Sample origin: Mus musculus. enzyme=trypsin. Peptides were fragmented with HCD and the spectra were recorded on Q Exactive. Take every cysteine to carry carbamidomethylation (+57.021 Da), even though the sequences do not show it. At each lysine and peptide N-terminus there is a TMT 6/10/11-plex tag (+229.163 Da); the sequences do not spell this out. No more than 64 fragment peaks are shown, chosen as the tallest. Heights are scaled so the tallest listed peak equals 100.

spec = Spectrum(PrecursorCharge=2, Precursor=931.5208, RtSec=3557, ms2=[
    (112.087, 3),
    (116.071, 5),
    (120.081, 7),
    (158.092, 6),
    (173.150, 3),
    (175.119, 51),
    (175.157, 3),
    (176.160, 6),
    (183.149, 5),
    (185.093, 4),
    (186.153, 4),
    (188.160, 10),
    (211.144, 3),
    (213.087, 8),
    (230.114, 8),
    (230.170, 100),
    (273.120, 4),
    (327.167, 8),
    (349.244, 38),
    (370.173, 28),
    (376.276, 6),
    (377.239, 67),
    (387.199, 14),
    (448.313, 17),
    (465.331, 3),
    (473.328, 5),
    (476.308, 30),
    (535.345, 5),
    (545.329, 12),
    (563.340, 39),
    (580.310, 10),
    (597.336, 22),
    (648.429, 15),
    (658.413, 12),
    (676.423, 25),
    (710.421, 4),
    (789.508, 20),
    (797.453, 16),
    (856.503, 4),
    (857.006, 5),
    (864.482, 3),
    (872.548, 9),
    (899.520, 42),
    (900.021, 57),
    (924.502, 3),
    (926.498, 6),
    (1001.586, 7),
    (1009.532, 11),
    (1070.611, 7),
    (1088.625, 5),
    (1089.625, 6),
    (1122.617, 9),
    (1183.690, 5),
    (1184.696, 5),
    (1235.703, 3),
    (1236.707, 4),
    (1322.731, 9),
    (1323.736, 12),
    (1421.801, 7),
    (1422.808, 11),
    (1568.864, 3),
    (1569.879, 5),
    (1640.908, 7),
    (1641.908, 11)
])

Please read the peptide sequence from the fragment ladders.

Precursor (2+) at m/z 931.5208: neutral mass 1861.027 Da.

From a start of water plus a proton (19.018), the y ions read from the C-terminal end:
y1 175.119: +156.101 = R
y3 387.199: +212.080 = tentatively D + P, order unknown
y5 597.336: +210.137 = tentatively L/I + P, order unknown
y6 710.421: +113.085 = L/I
y7 797.453: +87.032 = S
y8 926.498: +129.045 = E
From the final y ion to the whole peptide (MH+): 935.54 = an unread stretch

Take a proton (1.007) as the start and read the b series from the N-terminus:
b1 377.239: +376.232 = F with the terminal +229.16
b2 476.308: +99.069 = V
b3 563.340: +87.032 = S
b4 676.423: +113.083 = L/I
b5 789.508: +113.085 = L/I

Between the cleavages of b 789.508 and y 926.498, by the precursor mass: 147.04 = M(+15.99)

From these steps alone: FVSLLM[+15.9949]ESL[gap 210.137][gap 212.080]R. Read L as L or I.

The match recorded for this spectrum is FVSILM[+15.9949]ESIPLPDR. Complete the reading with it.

PL weighs 210.137, for the gap of 210.137.
PD weighs 212.080, for the gap of 212.080.
The peptide's calculated mass is 1861.022 Da.

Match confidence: confident
Marked peaks:
175.119: y_1
387.199: y_3
597.336: y_5
710.421: y_6
797.453: y_7
926.498: y_8
377.239: b_1
476.308: b_2
563.340: b_3
676.423: b_4
789.508: b_5
158.092: y_1-NH3
273.120: y_2-NH3
370.173: y_3-NH3
580.310: y_5-NH3
1009.532: y_9-CH4SO
1122.617: y_10-CH4SO
1235.703: y_11-CH4SO
1322.731: y_12-CH4SO
1421.801: y_13-CH4SO
545.329: b_3-H2O
658.413: b_4-H2O
872.548: b_6-CH4SO
1001.586: b_7-CH4SO
1088.625: b_8-CH4SO
349.244: a_1
448.313: a_2
535.345: a_3
648.429: a_4
899.520: precursor-CH4SO++
183.149: internal IP-CO
185.093: internal PD-CO
211.144: internal IP
213.087: internal PD
112.087: immonium R-NH3
120.081: immonium F
230.170: cleaved tag
900.021: precursor-CH4SO++ isotope
1089.625: b_8-CH4SO isotope
1236.707: y_11-CH4SO isotope
1323.736: y_12-CH4SO isotope
1422.808: y_13-CH4SO isotope